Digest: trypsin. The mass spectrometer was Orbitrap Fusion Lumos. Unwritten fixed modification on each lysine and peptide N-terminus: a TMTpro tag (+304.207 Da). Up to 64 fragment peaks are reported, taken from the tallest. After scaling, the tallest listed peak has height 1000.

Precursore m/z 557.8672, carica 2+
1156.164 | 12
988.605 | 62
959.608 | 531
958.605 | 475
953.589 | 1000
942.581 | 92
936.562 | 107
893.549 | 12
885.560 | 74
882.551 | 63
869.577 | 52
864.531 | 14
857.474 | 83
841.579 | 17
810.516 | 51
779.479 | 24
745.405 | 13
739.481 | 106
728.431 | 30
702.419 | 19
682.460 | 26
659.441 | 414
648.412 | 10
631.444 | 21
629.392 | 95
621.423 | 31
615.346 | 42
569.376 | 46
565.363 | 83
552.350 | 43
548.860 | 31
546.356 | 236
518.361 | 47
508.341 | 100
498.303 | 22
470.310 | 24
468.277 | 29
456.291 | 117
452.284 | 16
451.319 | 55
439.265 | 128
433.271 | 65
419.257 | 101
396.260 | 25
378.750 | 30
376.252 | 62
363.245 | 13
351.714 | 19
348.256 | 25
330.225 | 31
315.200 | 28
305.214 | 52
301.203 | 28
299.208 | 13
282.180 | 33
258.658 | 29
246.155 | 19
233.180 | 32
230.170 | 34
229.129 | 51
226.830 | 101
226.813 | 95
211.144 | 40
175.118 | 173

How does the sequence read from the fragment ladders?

Precursor m/z 557.8672, charge 2+, neutral mass 1113.720 Da.

Take water plus a proton (19.018) as the start and read the y series from the C-terminus:
y1 175.118: +156.100 = R
y2 246.155: +71.037 = A
y4 456.291: +210.136 = perhaps L/I + P (order unknown)
y5 569.376: +113.085 = L/I
y6 682.460: +113.084 = L/I
y7 739.481: +57.021 = G
How far from the last y ion to MH+? 375.25 = A with the terminal +304.21

b series, N-terminal end first, starting from the mass of a proton (1.007):
b1 376.252: +375.245 = A with the terminal +304.21
b2 433.271: +57.019 = G
b3 546.356: +113.085 = L/I
b4 659.441: +113.085 = L/I
b6 869.577: +210.136 = perhaps L/I + P (order unknown)
How far from the last b ion to MH+ minus water? 227.14 = perhaps A + R, or L/I + N, or Q + V (order unknown)

These steps get as far as AGLL{210.136}AR, leaving the gaps open. Any L could be I.

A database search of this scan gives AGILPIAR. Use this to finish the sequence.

210.136: PI, 210.137 by calculation
The peptide's calculated mass is 1113.719 Da.

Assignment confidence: firm, 99%
Identified fragments:
* 175.118 = y(1)
* 229.129 = y(2)-NH3
* 246.155 = y(2)
* 282.180 = internal-PIA
* 305.214 = cleaved tag
* 348.256 = a(1)
* 376.252 = b(1)
* 433.271 = b(2)
* 439.265 = y(4)-NH3
* 456.291 = y(4)
* 518.361 = a(3)
* 546.356 = b(3)
* 548.860 = parent-H2O++
* 552.350 = y(5)-NH3
* 569.376 = y(5)
* 631.444 = a(4)
* 659.441 = b(4)
* 682.460 = y(6)
* 739.481 = y(7)
* 841.579 = a(6)
* 869.577 = b(6)